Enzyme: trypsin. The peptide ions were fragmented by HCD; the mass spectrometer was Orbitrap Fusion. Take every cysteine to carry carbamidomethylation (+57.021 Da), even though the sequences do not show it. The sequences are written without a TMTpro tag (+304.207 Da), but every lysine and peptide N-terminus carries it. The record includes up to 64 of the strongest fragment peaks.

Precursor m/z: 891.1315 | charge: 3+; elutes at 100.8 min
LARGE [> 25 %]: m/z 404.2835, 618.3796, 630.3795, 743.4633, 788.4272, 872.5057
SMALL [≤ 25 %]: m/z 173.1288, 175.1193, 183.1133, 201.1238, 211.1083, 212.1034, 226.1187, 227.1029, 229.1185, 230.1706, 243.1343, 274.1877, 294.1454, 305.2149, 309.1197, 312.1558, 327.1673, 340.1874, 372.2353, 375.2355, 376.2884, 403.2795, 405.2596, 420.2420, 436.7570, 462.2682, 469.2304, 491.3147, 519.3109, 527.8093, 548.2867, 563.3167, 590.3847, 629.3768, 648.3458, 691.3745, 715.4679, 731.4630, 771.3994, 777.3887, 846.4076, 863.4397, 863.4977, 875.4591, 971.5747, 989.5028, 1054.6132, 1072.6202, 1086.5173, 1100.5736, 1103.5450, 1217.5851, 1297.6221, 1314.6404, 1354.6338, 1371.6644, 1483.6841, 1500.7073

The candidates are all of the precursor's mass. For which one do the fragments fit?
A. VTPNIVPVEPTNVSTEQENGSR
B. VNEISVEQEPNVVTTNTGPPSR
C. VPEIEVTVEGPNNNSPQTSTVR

It's C: VPEIEVTVEGPNNNSPQTSTVR.

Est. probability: 0.99
Peak assignments: {"404.28": "b1", "630.38": "b3", "872.51": "b5", "788.43": "y7", "743.46": "b4", "175.12": "y1", "376.29": "a1", "875.46": "y8", "1371.66": "y13", "1314.64": "y12", "305.21": "whole tag", "989.50": "y9", "173.13": "int. VT-CO", "1054.61": "b7-H2O", "201.12": "int. VT", "563.32": "y5", "1500.71": "y14", "469.23": "int. PEIE", "183.11": "int. VT-H2O", "971.57": "b6", "1103.55": "y10", "227.10": "int. PE", "462.27": "y4", "212.10": "int. PN", "211.11": "int. EV-H2O", "340.19": "int. PEI", "375.24": "y3", "274.19": "y2", "226.12": "int. PQ", "243.13": "int. EI", "327.17": "int. PQT", "1354.63": "y13-NH3", "1297.62": "y12-NH3", "715.47": "a4", "771.40": "y7-NH3", "1483.68": "y14-NH3", "691.37": "y6", "1086.52": "y10-NH3", "1072.62": "b7", "1217.59": "y11", "229.12": "int. EV"}